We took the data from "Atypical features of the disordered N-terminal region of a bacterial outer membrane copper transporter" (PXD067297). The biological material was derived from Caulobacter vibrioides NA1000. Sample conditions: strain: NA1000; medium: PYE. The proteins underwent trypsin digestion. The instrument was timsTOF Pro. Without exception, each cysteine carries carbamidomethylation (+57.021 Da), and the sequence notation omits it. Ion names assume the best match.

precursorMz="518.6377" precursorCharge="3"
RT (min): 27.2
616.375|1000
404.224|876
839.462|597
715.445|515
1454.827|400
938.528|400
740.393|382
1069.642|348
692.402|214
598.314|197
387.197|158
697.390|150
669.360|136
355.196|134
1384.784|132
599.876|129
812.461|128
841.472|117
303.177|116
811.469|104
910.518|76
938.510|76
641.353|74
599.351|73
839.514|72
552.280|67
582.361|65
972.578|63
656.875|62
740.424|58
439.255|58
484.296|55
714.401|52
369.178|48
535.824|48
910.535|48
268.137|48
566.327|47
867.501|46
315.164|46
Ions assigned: 303.177 [y3] | 404.224 [y4] | 616.375 [y6] | 715.445 [y7] | 972.578 [y10] | 1069.642 [y11] | 656.875 [y13^2] | 692.402 [y14^2] | 1454.827 [y15] | 740.393 [b8] | 839.462 [b9] | 938.528 [b10] | 387.197 [y4-NH3] | 599.351 [y6-NH3] | 811.469 [a9] | 910.535 [a10] | 315.164 [int. ADK] | 355.196 [int. PTGV]
Peptide matches:
#1 VAADKPTGVVVLTGAR, probability 99%
PTMs: none
Mass error: -1.6 ppm
Intensity explained: 75%
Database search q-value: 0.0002
Protein: TolB protein (CCNA_00115, A0A0H3C2S9)
Protein positions: 671-686
Organism: Caulobacter vibrioides
Observed mass: 1552.891 Da
Order not fixed by the main ion series: D4-K5, T7-G8, V11-L12, G14-R16